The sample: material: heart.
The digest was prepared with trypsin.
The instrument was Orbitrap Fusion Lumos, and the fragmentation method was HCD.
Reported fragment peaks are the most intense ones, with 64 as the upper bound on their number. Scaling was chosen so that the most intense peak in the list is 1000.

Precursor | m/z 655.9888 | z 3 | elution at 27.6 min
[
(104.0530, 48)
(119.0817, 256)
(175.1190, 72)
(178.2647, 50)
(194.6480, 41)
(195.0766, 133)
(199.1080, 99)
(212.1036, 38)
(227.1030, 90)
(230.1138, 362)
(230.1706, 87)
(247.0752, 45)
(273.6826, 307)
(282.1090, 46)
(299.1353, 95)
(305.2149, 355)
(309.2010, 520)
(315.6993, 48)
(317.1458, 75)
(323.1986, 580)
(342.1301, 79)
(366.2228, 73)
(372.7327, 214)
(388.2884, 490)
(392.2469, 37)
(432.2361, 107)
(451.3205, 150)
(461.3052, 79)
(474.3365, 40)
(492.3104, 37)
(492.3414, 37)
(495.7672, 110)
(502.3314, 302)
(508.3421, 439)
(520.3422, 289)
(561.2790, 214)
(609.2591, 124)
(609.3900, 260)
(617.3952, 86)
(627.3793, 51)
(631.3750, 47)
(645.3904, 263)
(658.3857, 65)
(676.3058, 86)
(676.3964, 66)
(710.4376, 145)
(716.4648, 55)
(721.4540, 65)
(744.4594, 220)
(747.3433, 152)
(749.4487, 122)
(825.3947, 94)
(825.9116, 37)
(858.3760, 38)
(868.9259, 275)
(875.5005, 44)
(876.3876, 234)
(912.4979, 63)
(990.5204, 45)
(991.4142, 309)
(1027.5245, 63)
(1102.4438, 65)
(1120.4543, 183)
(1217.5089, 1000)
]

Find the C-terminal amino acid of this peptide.
R, that is, arginine.

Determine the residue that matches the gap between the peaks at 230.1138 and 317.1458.
Delta = 87.0320; match: serine (S) (residue mass 87.0320).

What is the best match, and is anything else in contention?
{"TQSK(tmtpro)PEDEADEWAR": 0.99}

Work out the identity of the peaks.
y1	175.1190
b2-H2O	212.1036
b2	230.1138
b3-H2O	299.1353
intact tag	305.2149
b3	317.1458
int(PED)	342.1301
b4-H2O^2	366.2228
y3	432.2361
y4	561.2790
y10^2	609.2591
int(SK(tmtpro)P)	617.3952
y5	676.3058
a4	721.4540
y6	747.3433
b4	749.4487
y7-H2O	858.3760
y12^2	868.9259
y7	876.3876
y8	991.4142
y9-H2O	1102.4438
y9	1120.4543
y10	1217.5089

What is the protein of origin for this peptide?
LIM domain-binding protein 3 (Ldb3, Q9JKS4), residues 249 to 262.

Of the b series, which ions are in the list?
b2, b3 and b4.